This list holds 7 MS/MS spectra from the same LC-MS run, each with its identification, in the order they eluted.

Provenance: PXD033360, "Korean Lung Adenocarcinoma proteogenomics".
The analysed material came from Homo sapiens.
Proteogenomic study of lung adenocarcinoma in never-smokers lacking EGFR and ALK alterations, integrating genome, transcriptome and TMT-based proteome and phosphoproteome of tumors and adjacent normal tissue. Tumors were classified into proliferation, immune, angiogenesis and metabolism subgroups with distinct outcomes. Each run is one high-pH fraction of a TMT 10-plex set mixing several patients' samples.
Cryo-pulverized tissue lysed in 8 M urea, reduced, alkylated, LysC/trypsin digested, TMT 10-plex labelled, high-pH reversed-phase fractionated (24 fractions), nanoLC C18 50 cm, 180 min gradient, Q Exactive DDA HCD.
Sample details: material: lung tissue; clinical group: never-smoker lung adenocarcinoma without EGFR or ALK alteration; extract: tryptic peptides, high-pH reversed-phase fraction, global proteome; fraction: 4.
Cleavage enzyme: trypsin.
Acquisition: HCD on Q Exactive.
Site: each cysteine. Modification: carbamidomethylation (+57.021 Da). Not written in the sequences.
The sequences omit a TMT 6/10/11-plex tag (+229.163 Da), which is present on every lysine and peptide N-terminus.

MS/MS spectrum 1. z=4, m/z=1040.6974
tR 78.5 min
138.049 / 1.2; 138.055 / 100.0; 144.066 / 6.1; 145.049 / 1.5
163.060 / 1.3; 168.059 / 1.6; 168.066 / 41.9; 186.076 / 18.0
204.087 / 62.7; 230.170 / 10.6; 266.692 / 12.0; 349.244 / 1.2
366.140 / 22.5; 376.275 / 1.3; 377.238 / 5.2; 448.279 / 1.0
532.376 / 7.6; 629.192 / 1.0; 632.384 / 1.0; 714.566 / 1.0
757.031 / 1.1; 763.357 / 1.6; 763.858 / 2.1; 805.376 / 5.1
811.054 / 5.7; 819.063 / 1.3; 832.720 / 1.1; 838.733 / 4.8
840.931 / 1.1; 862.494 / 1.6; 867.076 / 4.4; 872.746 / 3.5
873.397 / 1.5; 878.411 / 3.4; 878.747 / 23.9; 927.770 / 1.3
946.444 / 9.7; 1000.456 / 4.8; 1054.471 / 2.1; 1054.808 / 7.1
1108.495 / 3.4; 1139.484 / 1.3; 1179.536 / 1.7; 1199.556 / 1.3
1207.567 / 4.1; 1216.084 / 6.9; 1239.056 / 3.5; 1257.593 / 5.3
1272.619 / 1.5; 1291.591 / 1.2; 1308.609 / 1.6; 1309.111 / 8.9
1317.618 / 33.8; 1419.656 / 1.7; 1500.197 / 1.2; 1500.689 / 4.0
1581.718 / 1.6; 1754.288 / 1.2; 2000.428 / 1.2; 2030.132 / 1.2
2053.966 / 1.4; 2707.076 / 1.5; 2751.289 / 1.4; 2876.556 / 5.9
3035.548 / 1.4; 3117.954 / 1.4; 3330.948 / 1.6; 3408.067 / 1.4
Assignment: FANNTEGQCGTCTNDRK with an N-glycan of about 1728 Da, composition not settled, taking the precursor as the M+1 isotope peak [0.90]
Peak labels: 138.055 [HexNAc fragment], 204.087 [HexNAc], 168.066 [HexNAc-2H2O], 1317.618 [Y1^2], 878.747 [Y1^3], 366.140 [HexHexNAc], 186.076 [HexNAc-H2O], 266.692 [y2^2], 230.170 [whole tag], 946.444 [b7-NH3], 532.376 [y2], 1054.808 [Y4^3+i], 1216.084 [Y0^2], 144.066 [HexNAc fragment], 811.054 [Y0^3], 377.238 [b1], 1000.456 [Y3^3], 1500.689 [Y3^2+i], 1108.495 [Y5^3], 878.411 [y13^2], 1054.471 [Y4^3], 763.858 [y11^2+i], 763.357 [y11^2], 862.494 [y5], 376.275 [y1], 349.244 [a1], 1500.197 [Y3^2], 448.279 [b2]

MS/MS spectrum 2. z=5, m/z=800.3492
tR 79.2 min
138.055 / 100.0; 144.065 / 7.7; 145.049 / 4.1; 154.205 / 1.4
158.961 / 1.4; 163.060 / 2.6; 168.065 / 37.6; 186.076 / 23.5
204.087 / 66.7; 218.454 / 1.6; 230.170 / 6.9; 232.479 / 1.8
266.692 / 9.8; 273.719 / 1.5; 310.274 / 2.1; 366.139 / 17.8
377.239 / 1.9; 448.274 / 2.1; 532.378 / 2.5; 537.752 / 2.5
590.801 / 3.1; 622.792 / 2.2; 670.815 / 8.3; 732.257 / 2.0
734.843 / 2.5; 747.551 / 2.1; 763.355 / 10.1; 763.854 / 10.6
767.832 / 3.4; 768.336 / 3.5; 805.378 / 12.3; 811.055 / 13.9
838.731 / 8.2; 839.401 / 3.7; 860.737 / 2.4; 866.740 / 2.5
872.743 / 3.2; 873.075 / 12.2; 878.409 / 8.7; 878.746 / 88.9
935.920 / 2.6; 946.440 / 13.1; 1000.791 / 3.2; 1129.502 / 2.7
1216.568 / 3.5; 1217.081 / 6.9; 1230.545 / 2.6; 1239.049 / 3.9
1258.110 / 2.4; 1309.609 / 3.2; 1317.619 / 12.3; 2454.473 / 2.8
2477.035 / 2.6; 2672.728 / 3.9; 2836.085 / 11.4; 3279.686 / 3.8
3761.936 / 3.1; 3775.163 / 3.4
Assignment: FANNTEGQCGTCTNDRK plus an N-glycan near 1566 Da; its composition is open, taking the precursor as the M+1 isotope peak [0.90]
Peak labels: 138.055 [HexNAc fragment], 878.746 [Y1^3], 204.087 [HexNAc], 168.065 [HexNAc-2H2O], 186.076 [HexNAc-H2O], 366.139 [HexHexNAc], 811.055 [Y0^3], 946.440 [b7-NH3], 1317.619 [Y1^2], 763.854 [y11^2+i], 763.355 [y11^2], 266.692 [y2^2], 878.409 [y13^2], 670.815 [y9^2], 144.065 [HexNAc fragment], 230.170 [whole tag], 590.801 [y8^2], 532.378 [y2], 734.843 [y10^2], 448.274 [b2], 377.239 [b1]

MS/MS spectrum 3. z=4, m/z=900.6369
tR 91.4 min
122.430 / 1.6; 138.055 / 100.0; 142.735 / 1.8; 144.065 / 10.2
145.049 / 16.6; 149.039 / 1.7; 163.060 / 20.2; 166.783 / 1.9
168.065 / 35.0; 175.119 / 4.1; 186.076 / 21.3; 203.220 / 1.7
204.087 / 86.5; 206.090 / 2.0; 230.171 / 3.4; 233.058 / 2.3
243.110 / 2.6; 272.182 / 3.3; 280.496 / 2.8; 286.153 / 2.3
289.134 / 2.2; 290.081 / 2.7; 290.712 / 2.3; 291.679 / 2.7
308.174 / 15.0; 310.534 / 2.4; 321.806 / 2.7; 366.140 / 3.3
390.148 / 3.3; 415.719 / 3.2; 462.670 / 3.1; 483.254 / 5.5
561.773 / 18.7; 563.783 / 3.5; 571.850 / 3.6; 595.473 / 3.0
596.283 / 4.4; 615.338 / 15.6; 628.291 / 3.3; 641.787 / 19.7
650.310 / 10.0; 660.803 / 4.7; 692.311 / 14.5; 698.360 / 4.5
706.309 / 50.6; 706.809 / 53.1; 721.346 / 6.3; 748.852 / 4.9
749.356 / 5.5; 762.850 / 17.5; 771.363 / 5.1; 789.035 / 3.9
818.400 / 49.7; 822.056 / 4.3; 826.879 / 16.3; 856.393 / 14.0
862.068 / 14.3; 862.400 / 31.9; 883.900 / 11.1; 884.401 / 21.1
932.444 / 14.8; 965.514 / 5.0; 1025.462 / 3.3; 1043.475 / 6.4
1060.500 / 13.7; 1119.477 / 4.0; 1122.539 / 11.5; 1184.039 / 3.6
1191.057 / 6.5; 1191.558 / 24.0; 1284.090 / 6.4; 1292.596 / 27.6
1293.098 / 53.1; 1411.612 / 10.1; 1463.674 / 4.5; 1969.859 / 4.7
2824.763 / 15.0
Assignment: RNDAGSYECEIQNPASAN[Glycan:HexNAc2Hex5]R with an M+2 precursor [0.90]
Share of listed intensity explained: 69%; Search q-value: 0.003; From protein: Cell adhesion molecule CEACAM6 (CEACAM6, P40199); Species: Homo sapiens
Peak labels: 138.055 [HexNAc fragment], 204.087 [HexNAc], 1293.098 [Y1^2+i], 706.809 [b10^2+i], 706.309 [b10^2], 168.065 [HexNAc-2H2O], 862.400 [Y1^3+i], 1292.596 [Y1^2], 1191.558 [Y0^2+i], 186.076 [HexNAc-H2O], 884.401 [b13^2+i], 641.787 [b9^2], 561.773 [b8^2], 762.850 [b11^2], 826.879 [b12^2], 615.338 [b3], 308.174 [b3^2], 862.068 [Y1^3], 1122.539 [b8], 883.900 [b13^2], 144.065 [HexNAc fragment], 1411.612 [b10], 1191.057 [Y0^2], 175.119 [y1], 230.171 [whole tag], 366.140 [HexHexNAc], 415.719 [b6^2], 290.081 [int(EC)], 243.110 [int(QN)]

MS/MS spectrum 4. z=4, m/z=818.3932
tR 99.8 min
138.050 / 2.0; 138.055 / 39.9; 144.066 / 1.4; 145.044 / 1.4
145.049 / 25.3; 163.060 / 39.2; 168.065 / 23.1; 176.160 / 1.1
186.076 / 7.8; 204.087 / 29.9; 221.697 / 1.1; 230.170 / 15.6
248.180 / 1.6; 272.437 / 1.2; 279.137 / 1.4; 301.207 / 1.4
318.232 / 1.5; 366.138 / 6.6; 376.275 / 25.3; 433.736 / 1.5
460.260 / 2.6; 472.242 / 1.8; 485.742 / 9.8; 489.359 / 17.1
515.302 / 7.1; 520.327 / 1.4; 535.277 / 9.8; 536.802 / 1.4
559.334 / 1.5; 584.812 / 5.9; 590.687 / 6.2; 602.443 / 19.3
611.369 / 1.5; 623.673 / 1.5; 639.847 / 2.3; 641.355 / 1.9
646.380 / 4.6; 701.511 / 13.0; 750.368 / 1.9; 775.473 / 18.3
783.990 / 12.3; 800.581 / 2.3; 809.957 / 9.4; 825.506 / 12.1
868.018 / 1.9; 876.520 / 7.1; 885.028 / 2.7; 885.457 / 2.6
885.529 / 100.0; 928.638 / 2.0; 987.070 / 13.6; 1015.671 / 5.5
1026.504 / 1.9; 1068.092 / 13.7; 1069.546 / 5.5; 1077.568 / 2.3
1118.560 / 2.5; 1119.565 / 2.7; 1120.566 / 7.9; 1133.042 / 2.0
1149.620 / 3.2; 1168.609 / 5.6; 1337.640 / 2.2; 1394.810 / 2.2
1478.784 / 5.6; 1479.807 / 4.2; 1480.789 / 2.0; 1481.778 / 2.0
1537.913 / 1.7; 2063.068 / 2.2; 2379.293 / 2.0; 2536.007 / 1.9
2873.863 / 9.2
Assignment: AN[Glycan:HexNAc2Hex8]HSGAVVLLK with an M+1 precursor [0.90]
Share of listed intensity explained: 60%; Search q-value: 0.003; From protein: Integrin alpha-6 (ITGA6, P23229); Species: Homo sapiens
Peak labels: 885.529 [Y1^2], 138.055 [HexNAc fragment], 204.087 [HexNAc], 376.275 [y1], 168.065 [HexNAc-2H2O], 602.443 [y3], 489.359 [y2], 230.170 [whole tag], 1068.092 [Y3^2], 987.070 [Y2^2], 701.511 [y4], 783.990 [Y0^2], 535.277 [b3-NH3], 186.076 [HexNAc-H2O], 366.138 [HexHexNAc], 590.687 [Y1^3], 1015.671 [y8], 800.581 [y5], 928.638 [y7], 750.368 [b6-NH3], 433.736 [b7^2], 144.066 [HexNAc fragment], 301.207 [b1]

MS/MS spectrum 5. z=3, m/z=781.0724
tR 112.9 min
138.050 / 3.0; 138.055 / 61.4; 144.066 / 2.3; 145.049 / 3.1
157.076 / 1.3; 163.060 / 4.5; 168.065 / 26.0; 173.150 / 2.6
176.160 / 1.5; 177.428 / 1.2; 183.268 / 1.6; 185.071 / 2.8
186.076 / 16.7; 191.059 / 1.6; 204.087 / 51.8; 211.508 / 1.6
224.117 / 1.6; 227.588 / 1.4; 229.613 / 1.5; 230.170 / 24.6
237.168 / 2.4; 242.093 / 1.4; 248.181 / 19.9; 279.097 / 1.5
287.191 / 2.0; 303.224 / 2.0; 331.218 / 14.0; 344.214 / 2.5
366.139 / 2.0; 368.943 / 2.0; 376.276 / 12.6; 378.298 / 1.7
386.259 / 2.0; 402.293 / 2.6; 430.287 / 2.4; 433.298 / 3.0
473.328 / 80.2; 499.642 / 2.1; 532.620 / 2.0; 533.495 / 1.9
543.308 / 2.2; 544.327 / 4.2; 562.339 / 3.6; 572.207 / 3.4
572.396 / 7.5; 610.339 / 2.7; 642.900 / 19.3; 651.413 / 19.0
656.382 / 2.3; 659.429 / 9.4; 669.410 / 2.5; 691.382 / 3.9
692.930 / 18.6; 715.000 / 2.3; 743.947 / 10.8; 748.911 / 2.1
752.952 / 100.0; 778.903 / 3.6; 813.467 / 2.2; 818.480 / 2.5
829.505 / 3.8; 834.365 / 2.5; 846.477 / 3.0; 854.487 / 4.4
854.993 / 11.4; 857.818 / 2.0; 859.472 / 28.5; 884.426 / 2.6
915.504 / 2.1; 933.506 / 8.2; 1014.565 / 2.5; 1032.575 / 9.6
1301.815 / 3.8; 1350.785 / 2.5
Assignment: TVNVSVPK with an N-glycan of about 1038 Da, composition not settled, taking the precursor as the M+1 isotope peak [0.90]
Peak labels: 752.952 [Y1^2], 473.328 [y2], 138.055 [HexNAc fragment], 204.087 [HexNAc], 168.065 [HexNAc-2H2O], 230.170 [whole tag], 651.413 [Y0^2], 186.076 [HexNAc-H2O], 331.218 [b1], 376.276 [y1], 659.429 [y4], 572.396 [y3], 854.487 [Y2^2], 544.327 [b3], 829.505 [b6], 1301.815 [Y0], 402.293 [a2], 430.287 [b2], 237.168 [y2^2], 144.066 [HexNAc fragment], 366.139 [HexHexNAc], 303.224 [a1]

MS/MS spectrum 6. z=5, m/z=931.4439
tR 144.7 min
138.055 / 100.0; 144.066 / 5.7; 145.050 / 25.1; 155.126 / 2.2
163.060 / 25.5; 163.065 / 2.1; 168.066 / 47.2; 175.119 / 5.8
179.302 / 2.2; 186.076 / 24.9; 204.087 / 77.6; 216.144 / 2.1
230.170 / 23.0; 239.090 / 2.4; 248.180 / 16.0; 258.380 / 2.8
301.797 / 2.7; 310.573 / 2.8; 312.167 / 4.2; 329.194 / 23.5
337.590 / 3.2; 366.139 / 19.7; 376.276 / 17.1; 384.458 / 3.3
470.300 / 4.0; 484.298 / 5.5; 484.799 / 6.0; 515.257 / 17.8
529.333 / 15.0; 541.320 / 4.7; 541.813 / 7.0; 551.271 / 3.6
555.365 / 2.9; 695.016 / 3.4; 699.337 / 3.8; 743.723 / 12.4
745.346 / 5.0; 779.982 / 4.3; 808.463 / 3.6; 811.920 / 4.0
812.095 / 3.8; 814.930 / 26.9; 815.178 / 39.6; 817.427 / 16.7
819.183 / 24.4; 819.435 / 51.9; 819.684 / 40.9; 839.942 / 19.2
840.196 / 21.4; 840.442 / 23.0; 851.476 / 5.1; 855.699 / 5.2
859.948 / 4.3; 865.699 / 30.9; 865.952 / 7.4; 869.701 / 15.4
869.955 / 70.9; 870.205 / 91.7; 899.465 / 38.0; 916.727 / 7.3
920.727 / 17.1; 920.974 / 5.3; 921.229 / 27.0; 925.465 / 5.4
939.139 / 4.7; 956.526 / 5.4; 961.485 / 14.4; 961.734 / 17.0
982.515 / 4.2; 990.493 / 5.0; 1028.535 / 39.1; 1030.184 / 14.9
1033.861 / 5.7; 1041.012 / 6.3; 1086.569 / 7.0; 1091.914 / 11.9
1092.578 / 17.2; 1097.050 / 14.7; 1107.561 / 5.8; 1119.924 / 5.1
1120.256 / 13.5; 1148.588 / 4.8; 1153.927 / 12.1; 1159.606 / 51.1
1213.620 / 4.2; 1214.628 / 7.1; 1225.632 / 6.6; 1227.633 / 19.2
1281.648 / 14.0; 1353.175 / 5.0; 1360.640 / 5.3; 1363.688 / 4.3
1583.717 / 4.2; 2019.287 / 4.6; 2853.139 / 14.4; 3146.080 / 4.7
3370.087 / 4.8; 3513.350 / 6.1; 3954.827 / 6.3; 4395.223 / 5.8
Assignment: KWGHN[Glycan:HexNAc2Hex6]ITEFQQRFDGILTEGEGPR with an M+1 precursor [0.90]
Share of listed intensity explained: 53%; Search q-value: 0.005; From protein: ERO1-like protein alpha (ERO1A, Q96HE7); Species: Homo sapiens
Peak labels: 138.055 [HexNAc fragment], 870.205 [Y1^4+i], 204.087 [HexNAc], 869.955 [Y1^4], 819.435 [Y0^4+i], 1159.606 [Y1^3], 168.066 [HexNAc-2H2O], 819.684 [Y0^4+2i], 1028.535 [y10], 186.076 [HexNAc-H2O], 819.183 [Y0^4], 329.194 [y3], 230.170 [whole tag], 366.139 [HexHexNAc], 515.257 [y5], 920.727 [Y2^4], 1097.050 [y19^2], 1091.914 [Y0^3], 484.799 [b4^2+i], 175.119 [y1], 144.066 [HexNAc fragment], 484.298 [b4^2], 925.465 [y16^2], 920.974 [Y2^4+i], 745.346 [y7], 541.320 [b5^2], 312.167 [y3-NH3], 982.515 [b21^3]

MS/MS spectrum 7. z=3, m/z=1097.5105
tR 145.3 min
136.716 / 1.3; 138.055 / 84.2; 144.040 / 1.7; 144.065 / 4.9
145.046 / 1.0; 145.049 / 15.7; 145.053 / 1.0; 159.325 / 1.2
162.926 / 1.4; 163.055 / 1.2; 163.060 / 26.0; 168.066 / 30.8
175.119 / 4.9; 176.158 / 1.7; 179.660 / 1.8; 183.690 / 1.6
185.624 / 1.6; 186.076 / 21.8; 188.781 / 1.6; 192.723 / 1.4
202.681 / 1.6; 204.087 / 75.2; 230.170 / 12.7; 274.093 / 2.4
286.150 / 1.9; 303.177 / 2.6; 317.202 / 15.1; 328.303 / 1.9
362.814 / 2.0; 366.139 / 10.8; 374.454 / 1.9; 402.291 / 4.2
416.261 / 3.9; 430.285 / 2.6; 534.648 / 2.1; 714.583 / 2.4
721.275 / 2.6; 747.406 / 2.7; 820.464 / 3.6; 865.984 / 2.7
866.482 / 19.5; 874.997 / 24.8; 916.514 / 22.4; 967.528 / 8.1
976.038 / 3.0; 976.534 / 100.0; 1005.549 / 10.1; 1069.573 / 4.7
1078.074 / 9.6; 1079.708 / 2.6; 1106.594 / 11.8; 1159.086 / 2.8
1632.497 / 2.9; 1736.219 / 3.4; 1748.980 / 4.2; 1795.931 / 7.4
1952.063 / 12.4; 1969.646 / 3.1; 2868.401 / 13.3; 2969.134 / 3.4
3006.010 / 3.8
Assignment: SIN[Glycan:HexNAc2Hex7]VTGQGFSLIQR with an M+1 precursor [0.90]
Share of listed intensity explained: 71%; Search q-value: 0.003; From protein: Plexin-B2 (PLXNB2, O15031); Species: Homo sapiens
Peak labels: 976.534 [Y1^2], 138.055 [HexNAc fragment], 204.087 [HexNAc], 168.066 [HexNAc-2H2O], 874.997 [Y0^2], 186.076 [HexNAc-H2O], 317.202 [b1], 230.170 [whole tag], 1952.063 [Y1], 1106.594 [y10], 366.139 [HexHexNAc], 1005.549 [y9], 1078.074 [Y2^2], 175.119 [y1], 144.065 [HexNAc fragment], 1748.980 [Y0], 402.291 [a2], 416.261 [y3], 820.464 [y7], 430.285 [b2], 303.177 [y2], 286.150 [y2-NH3]